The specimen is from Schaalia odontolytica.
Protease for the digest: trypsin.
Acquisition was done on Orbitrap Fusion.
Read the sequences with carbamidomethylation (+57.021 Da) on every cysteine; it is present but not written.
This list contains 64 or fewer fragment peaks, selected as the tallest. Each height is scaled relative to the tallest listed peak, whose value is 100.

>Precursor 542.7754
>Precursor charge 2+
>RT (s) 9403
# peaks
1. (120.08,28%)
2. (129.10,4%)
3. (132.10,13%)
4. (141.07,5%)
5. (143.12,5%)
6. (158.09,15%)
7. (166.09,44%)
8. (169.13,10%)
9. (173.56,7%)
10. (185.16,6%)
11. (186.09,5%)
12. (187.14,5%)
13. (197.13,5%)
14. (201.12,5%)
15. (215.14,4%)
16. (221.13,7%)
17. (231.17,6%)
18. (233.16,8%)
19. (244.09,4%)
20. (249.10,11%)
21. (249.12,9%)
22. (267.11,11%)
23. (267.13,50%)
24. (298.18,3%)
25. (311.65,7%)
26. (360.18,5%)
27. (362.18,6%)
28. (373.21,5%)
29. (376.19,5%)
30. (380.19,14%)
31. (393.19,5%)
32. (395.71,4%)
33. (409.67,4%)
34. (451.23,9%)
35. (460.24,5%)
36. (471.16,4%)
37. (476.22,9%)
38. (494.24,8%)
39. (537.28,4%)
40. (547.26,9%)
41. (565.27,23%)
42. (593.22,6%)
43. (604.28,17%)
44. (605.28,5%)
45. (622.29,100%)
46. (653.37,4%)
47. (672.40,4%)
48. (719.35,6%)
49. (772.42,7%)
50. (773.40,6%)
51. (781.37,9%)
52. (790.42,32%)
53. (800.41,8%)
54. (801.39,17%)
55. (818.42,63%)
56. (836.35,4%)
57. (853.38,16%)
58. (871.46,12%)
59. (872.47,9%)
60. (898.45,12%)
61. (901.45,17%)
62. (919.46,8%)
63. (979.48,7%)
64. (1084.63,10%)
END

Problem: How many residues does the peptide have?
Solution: It contains 10 residues.

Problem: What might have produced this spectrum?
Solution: EHLNAGPVTF
How sure: secure, 99%
Other possibilities: none in contention

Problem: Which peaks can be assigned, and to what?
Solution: 622.29 [b6] | 818.42 [b8] | 267.13 [y2] | 166.09 [y1] | 790.42 [a8] | 120.08 [imm. F] | 565.27 [b5] | 901.45 [b9-H2O] | 604.28 [b6-H2O] | 801.39 [b8-NH3] | 158.09 [int(NA-CO)] | 380.19 [b3] | 267.11 [b2] | 249.10 [b2-H2O] | 169.13 [int(PV-CO)] | 451.23 [b9-H2O 2+] | 249.12 [y2-H2O] | 476.22 [b4-H2O] | 547.26 [b5-H2O] | 919.46 [b9] | 494.24 [b4] | 800.41 [b8-H2O] | 311.65 [b6 2+] | 719.35 [b7] | 362.18 [b3-H2O] | 360.18 [b7 2+] | 605.28 [b6-NH3] | 186.09 [int(NA)] | 201.12 [int(VT)] | 460.24 [b9 2+] | 197.13 [int(PV)] | 537.28 [a5] | 298.18 [int(PVT)]